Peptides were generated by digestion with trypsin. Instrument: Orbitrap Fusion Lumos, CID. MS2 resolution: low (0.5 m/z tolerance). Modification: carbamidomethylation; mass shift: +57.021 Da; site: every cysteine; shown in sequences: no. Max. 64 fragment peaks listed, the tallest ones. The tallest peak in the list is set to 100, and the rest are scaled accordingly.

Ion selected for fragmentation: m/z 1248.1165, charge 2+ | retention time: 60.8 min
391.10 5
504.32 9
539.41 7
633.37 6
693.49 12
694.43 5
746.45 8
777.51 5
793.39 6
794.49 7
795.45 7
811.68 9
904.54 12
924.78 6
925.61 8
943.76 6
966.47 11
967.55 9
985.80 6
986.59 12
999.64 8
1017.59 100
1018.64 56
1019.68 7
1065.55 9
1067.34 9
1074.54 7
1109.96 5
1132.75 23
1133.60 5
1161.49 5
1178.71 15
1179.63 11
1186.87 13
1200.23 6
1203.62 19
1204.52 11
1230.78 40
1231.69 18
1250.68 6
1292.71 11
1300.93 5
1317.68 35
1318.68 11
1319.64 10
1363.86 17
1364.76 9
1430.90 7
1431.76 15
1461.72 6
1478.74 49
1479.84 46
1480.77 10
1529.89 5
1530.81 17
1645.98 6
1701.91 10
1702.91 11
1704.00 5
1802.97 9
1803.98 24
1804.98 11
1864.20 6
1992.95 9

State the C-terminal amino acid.
R, arginine.

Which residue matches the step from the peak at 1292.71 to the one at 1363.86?
Gap 71.15: alanine (A), residue mass 71.04.

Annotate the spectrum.
y(4)	504.32
y(5) +E	633.37
y(6) +L	746.45
y(9) +PSS	1017.59
y(10) +D	1132.75
y(11) +A	1203.62
y(12) +N	1317.68
y(13) +L	1430.90
y(14) +V	1529.89
y(16) +GD	1701.91
y(17) +T	1802.97
b(6)	693.49
b(7) +T	794.49
b(9) +GD	966.47
b(10) +V	1065.55
b(11) +L	1178.71
b(12) +N	1292.71
b(13) +A	1363.86
b(14) +D	1478.74
b(7)-NH3	777.51
b(14)-NH3	1461.72
y(9)-H2O or y(19)-H2O++	999.64
b(6) 13C	694.43
y(9) 13C	1018.64
y(10) 13C	1133.60
b(11) 13C	1179.63
y(11) 13C	1204.52
y(12) 13C	1318.68
b(13) 13C	1364.76
b(14) 13C	1479.84
y(16) 13C	1702.91

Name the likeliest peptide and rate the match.
1) GHVWNVTGDVLNADPSSLEISER 99%

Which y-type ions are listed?
y4, y5, y6, y9, y10, y11, y12, y13, y14, y16 and y17.

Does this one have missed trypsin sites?
Count: 0.

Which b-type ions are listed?
b6, b7, b9, b10, b11, b12, b13 and b14.

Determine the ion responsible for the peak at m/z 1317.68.
The ion observed at m/z 1317.68 is y(12). It represents the last 12 residues (NADPSSLEISER), charge 1+.